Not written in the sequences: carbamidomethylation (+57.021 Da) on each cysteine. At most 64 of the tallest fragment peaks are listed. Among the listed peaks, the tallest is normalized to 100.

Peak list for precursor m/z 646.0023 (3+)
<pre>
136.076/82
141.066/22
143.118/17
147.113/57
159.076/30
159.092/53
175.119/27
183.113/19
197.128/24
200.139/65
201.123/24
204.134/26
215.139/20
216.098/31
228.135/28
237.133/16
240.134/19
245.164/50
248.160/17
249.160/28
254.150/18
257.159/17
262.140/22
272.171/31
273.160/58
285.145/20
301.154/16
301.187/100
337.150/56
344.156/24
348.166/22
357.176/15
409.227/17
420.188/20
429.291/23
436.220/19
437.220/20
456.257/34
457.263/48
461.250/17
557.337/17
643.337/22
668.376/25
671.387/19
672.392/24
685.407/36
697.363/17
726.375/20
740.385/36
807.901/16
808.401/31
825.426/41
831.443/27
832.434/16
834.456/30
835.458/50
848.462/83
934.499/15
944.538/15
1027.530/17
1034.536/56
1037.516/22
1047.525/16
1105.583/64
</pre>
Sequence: none found
Observed mass: 1934.985 Da

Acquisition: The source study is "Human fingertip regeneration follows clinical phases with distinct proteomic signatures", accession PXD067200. The specimen is from Homo sapiens. Wound fluid proteins separated by gel; gel regions excised, reduced, alkylated, in-gel trypsin digested; retention time peptide standards spiked; nano-LC with trap column, 90 min gradient; Q Exactive HF data-dependent acquisition, label-free. Experimental condition: material: wound fluid; clinical group: fingertip amputation wound; treatment: silicone finger cap. Digestion protease: trypsin. Instrument used: Q Exactive HF.